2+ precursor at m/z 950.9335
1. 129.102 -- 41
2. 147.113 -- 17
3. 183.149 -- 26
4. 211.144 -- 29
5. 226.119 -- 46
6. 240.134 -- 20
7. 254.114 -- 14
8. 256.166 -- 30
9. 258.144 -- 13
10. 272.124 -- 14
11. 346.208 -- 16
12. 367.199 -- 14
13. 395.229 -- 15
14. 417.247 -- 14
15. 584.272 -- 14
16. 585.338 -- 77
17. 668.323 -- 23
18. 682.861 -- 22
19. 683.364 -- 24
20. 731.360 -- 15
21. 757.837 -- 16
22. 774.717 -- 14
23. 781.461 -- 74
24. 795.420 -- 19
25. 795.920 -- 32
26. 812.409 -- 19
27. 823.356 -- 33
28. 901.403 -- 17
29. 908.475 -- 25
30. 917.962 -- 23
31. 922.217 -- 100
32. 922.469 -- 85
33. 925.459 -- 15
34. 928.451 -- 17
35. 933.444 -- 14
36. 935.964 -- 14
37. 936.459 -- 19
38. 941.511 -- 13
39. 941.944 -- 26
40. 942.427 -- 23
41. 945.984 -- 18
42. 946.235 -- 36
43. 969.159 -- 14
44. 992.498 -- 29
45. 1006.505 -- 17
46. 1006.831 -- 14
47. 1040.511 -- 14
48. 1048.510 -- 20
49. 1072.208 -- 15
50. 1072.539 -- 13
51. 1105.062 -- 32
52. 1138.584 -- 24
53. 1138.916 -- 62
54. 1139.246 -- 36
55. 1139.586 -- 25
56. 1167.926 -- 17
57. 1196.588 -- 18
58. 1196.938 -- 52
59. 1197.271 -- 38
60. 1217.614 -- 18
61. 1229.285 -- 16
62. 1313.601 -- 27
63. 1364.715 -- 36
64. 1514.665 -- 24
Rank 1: VGVMSNGSEDEKGTDFTK
Probability correct: 90%
Formula: C78H125N21O32S
Explained intensity: 18%
Cleavages seen: 8 of 17
Measured neutral mass: 1899.852 Da
Labelled peaks: 129.102 = a2 | 147.113 = y1 | 256.166 = b3 | 395.229 = y3 | 668.323 = y6 | 757.837 = y14++ | 823.356 = y15++ | 901.403 = y17++ | 925.459 = y8 | 941.944 = precursor-H2O++ | 942.427 = precursor-NH3++ | 1313.601 = y12 | 1514.665 = y14
Probable second peptide in the scan: LPSSPEKDRLPETSGMEKPQPQPEDNKPVPAAAQK/4 at m/z 949.99, with 211.144 = b2 | 346.208 = y3 | 417.247 = y4 | 585.338 = y6 | 781.461 = y8 | 1364.715 = y13

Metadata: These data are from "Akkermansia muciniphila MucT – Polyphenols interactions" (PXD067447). In terms of species, the sample is from Akkermansia muciniphila ATCC BAA-835. Sample conditions: strain: MucT (ATCC BAA-835); material: cells; medium: basal medium; treatment: vehicle control; time: 21 h. The digest was prepared with trypsin. MS instrument: Orbitrap Exploris 480 | fragmentation: HCD.